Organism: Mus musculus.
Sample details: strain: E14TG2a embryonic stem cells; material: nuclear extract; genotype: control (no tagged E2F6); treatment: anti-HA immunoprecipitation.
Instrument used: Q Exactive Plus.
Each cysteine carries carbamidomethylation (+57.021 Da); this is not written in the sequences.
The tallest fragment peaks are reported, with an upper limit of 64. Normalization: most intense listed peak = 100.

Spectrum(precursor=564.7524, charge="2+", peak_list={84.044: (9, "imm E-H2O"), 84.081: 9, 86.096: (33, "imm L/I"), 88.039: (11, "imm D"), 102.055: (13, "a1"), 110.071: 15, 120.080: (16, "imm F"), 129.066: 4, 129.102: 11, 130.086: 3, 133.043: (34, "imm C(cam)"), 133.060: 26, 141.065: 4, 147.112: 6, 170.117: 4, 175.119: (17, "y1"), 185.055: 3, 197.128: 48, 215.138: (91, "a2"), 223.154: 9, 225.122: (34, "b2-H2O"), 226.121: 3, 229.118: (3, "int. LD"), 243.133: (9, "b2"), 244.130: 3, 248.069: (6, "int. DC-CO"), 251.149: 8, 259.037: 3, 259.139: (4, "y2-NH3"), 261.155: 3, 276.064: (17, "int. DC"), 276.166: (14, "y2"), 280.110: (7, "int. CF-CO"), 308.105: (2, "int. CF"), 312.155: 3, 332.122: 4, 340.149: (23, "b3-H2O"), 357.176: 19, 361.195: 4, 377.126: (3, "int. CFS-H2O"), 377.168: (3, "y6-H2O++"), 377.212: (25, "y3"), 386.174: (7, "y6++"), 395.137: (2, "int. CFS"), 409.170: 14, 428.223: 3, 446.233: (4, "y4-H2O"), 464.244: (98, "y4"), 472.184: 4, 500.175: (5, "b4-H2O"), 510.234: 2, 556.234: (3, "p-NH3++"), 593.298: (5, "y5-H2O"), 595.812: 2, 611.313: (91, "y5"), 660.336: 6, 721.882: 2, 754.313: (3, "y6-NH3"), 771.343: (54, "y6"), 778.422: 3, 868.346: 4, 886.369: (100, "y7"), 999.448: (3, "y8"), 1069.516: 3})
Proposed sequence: ELDCFSTTR (prob. 99%)
Monoisotopic mass: 1127.4917 Da; Explained intensity: 76%; Source protein: BCLAF1 and THRAP3 family member 3 (Bclaf3, A2AG58); Taxon: Mus musculus; Measured neutral mass: 1127.490 Da; Order taken from the database: none